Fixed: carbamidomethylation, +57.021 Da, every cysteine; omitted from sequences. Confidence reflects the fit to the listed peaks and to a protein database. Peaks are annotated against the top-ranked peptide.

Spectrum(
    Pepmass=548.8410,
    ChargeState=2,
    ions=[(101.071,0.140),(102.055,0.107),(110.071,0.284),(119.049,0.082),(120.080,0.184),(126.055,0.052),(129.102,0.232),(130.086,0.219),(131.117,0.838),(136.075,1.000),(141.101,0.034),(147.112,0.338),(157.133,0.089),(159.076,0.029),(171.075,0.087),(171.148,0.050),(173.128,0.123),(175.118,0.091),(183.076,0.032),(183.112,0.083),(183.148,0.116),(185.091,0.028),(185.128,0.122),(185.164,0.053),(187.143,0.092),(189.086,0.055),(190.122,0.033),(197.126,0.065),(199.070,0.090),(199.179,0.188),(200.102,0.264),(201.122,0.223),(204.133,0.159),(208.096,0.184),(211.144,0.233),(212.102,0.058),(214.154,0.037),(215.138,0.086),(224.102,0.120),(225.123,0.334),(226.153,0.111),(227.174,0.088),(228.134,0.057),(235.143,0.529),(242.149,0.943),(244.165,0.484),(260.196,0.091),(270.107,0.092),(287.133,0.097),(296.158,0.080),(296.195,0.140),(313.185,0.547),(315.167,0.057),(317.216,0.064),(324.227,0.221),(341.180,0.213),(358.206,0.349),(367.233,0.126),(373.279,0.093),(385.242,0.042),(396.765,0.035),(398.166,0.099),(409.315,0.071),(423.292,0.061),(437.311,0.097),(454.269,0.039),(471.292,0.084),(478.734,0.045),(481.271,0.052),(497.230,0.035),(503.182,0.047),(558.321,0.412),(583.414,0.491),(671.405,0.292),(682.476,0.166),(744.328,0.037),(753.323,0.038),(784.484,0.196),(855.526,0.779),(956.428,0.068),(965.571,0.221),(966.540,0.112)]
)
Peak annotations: {"242.149": "b2+", "855.526": "y8+", "313.185": "b3+", "244.165": "y2+", "558.321": "y5+", "358.206": "y3+", "147.112": "y1+", "225.123": "b2-NH3+", "671.405": "y6+", "129.102": "y1-H2O+", "965.571": "y9-H2O+", "130.086": "y1-NH3+", "341.180": "y3-NH3+", "784.484": "y7+", "101.071": "immonium Q", "226.153": "y2-H2O+", "471.292": "y4+", "296.158": "b3-NH3+", "315.167": "internal SIN", "385.242": "internal ALLS", "214.154": "a2+"}
Putative IDs:
  LQALLSINPK (99%)
Chemical formula: C50H89N13O14
Precursor error: +2.1 ppm
Share of listed intensity explained: 42%
Bonds covered: 8 of 9
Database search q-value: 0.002
Precursor neutral mass: 1095.667 Da
Stretches of unproven order: L1-Q2

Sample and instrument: Proteins were proteolysed with trypsin. Acquisition instrument: Q Exactive. Where isotope peaks gave a fragment's charge, it was converted to its singly charged m/z.